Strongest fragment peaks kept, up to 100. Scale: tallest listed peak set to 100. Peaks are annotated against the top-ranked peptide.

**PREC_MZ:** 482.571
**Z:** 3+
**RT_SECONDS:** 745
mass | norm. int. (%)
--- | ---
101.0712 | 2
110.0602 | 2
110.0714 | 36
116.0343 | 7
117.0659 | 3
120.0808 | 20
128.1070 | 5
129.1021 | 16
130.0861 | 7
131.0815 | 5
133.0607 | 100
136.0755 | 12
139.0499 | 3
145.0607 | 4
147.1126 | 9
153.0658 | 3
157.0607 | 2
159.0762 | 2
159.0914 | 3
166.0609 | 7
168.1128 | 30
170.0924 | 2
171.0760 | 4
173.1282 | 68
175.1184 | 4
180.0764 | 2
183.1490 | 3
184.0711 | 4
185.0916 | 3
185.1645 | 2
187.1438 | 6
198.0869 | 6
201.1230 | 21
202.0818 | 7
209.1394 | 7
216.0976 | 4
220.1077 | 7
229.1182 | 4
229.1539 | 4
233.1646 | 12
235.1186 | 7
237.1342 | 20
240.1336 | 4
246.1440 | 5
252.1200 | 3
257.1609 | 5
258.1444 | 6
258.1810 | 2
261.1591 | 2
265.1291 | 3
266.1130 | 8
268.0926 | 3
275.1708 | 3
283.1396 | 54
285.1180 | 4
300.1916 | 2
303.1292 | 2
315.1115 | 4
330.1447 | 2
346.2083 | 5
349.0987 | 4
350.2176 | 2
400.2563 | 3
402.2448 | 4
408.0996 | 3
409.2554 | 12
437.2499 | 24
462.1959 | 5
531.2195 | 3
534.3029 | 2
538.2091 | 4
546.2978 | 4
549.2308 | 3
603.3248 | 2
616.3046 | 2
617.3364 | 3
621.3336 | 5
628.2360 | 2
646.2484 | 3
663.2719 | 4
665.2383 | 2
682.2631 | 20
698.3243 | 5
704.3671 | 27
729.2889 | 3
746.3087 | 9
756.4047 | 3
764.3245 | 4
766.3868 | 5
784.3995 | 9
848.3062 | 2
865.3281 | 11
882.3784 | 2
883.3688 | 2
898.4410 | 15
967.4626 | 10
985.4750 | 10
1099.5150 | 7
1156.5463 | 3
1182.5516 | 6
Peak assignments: {"y(1) +N": 133.0607, "y(2) +L": 246.1440, "b(2) +SI": 201.1230, "b(3) +V": 300.1916, "b(4) +H": 437.2499, "b(5) +P": 534.3029, "b(6) +S": 621.3336, "b(7) +Y": 784.3995, "b(8) +N": 898.4410, "b(9) +S": 985.4750, "b(10) +N": 1099.5150, "y(1)-NH3": 116.0343, "y(2)-NH3": 229.1182, "b(6)-H2O": 603.3248, "b(7)-H2O": 766.3868, "b(9)-H2O": 967.4626, "b(11)-H2O": 1182.5516, "a(2)": 173.1282, "a(4)": 409.2554, "a(7)": 756.4047, "internal-NS-H2O": 184.0711, "internal-PS": 185.0916, "internal-NT-H2O": 198.0869, "internal-NS": 202.0818, "internal-VH-CO": 209.1394, "internal-NT": 216.0976, "internal-HP": 235.1186, "internal-VH": 237.1342, "internal-SNT-H2O": 285.1180, "internal-SNT": 303.1292, "internal-IVH": 350.2176, "internal-PSYN": 462.1959, "internal-PSYNS": 549.2308, "internal-PSYNSN": 663.2719, "immonium H": 110.0714, "immonium Y": 136.0755}
Peptide matches: {"SIVHPSYNSNTLN": 0.99}
Mods: none | Theoretical neutral mass: 1444.6947 Da | Protein match: Serine protease 1 (PRSS1, P00760) | Protein's organism: Bos taurus | Observed mass: 1444.691 Da | Peptide ends: one end was not made by the enzyme | Order not fixed by the main ion series: S1-I2

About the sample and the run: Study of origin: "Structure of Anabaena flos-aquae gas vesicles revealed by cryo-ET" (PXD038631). Source organism: Dolichospermum flos-aquae 04-10. Sample conditions: material: purified gas vesicles; treatment: cross-linker BS3. Proteins were proteolysed with trypsin. Spectra from Q Exactive HF, fragmentation method HCD.